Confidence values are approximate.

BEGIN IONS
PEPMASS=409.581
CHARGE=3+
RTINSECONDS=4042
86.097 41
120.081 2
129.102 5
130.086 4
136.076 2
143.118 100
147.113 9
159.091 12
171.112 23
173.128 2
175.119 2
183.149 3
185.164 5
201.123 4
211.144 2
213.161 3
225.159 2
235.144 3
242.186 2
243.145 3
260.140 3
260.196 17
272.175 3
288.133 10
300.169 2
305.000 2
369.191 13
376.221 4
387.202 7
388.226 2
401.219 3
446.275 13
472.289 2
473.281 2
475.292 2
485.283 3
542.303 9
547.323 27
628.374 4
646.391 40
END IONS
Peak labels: immonium L/I (86.097) | immonium Y (136.076) | y(1) (175.119) | a(2) (185.164) | b(2) (213.161) | y(4)²⁺ (243.145) | b(3) (376.221) | y(3) (388.226) | b(4) (475.292) | y(4) (485.283) | y(5) (542.303)
Match: LVYVPIGPVNR 99%
PTMs: none | Molecular formula: C58H95N15O14 | Calculated monoisotopic mass: 1225.7183 Da | Bonds covered: 7 of 10 | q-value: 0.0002 | Neutral mass: 1225.721 Da | Stretches of unproven order: L1-V2, P5-I6, V9-N10

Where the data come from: For digestion, trypsin was used. Instrument used: Q Exactive HF-X. Fragmentation used: HCD.